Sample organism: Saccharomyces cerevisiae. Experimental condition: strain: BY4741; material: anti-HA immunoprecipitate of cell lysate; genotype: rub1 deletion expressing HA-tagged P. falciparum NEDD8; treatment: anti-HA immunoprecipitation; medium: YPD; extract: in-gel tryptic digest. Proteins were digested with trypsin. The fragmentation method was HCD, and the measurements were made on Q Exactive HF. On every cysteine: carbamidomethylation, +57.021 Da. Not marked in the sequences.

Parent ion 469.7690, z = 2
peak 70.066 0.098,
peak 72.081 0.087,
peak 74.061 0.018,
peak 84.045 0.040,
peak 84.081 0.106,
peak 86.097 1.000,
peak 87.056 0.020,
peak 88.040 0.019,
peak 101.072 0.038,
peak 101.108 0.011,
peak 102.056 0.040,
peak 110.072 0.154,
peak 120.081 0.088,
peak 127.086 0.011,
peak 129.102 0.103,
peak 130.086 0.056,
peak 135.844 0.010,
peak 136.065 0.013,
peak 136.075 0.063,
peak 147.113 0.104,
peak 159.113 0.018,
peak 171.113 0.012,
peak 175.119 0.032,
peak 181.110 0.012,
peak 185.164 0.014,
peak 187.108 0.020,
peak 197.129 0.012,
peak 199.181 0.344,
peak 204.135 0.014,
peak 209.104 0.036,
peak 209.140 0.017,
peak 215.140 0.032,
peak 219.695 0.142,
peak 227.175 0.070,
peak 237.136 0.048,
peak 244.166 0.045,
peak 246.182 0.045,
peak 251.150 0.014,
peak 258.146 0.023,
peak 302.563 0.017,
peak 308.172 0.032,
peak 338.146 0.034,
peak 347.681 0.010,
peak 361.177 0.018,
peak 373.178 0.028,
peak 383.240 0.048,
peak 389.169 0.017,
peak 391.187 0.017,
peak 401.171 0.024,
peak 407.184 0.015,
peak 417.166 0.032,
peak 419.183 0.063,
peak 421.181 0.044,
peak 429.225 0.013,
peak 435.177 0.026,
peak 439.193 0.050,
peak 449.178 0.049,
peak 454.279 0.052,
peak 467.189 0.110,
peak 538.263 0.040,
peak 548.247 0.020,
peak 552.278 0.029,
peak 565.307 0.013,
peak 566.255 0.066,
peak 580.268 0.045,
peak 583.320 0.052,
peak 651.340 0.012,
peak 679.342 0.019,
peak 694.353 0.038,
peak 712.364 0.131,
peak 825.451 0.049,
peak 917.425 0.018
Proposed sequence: LLEEAHVK
Confidence: 99%
Also possible: -
Elemental formula: C42H71N11O13
Matched intensity: 67%
Bonds covered: 7 of 7
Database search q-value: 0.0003
Source protein: C-1-tetrahydrofolate synthase, mitochondrial (MIS1, P09440)
Taxon: Saccharomyces cerevisiae
Fragment ions:
72.081	immonium V
84.045	immonium E-H2O
84.081	immonium K-NH3
86.097	immonium L/I
101.108	immonium K
102.056	immonium E
110.072	immonium H
129.102	y1-H2O
130.086	y1-NH3
147.113	y1
181.110	int AH-CO
199.181	a2
209.104	int AH
209.140	int HV-CO
227.175	b2
237.136	int HV
246.182	y2
308.172	int AHV
338.146	int EAH
347.681	y6-H2O^2
383.240	y3
454.279	y4
467.189	int EEAH
565.307	y5-H2O
583.320	y5
694.353	y6-H2O
712.364	y6
825.451	y7